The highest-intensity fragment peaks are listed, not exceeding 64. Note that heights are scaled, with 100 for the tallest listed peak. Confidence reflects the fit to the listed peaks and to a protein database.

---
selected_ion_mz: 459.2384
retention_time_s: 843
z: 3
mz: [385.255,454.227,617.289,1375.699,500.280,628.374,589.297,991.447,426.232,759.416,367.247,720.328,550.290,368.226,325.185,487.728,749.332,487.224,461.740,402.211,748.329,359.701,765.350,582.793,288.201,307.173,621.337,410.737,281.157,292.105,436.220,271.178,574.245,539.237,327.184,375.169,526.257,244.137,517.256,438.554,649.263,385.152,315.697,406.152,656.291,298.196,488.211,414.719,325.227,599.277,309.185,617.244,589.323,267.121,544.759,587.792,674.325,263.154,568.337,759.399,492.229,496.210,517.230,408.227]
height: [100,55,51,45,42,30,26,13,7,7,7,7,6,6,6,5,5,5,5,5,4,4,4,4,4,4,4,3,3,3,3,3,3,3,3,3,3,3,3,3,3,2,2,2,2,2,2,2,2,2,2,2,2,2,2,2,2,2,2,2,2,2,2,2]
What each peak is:
288.201: y2
385.255: y3
500.280: y4
628.374: y5
759.416: y6
461.740: y7^2+
526.257: y8^2+
325.185: b3
454.227: b4
617.289: b5
748.329: b6
991.447: b8
544.759: b9^2+
271.178: y2-NH3
368.226: y3-NH3
517.256: y8-H2O^2+
307.173: b3-H2O
436.220: b4-H2O
599.277: b5-H2O
487.224: b8-H2O^2+
426.232: a4
589.297: a5
1375.699: precursor
375.169: MKD internal
487.728: b8-H2O^2+ iso1
Leading candidate: QT[-18.0106]LEYMKDPIR
P(correct): 80%
Not ruled out: QTLE[-18.0106]YMKDPIR, probability 5%
The peaks do not settle the modification site.
Source protein: Type II and III secretion system protein (Amuc_1098, B2UR39)
Position in protein: 158-168
Species: Akkermansia muciniphila

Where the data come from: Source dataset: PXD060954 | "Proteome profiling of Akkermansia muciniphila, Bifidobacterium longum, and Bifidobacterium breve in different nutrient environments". Source species: Akkermansia muciniphila ATCC BAA-835. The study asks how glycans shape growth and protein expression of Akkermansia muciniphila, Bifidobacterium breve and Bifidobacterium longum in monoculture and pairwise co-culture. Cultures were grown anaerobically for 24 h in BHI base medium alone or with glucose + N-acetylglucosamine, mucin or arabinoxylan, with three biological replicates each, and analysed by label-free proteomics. Conditions of this sample: strain: ATCC BAA-835; treatment: monoculture; medium: BHI base medium; material: cell pellet; time: 24 h. Protease used: trypsin. Instrument used: timsTOF Pro.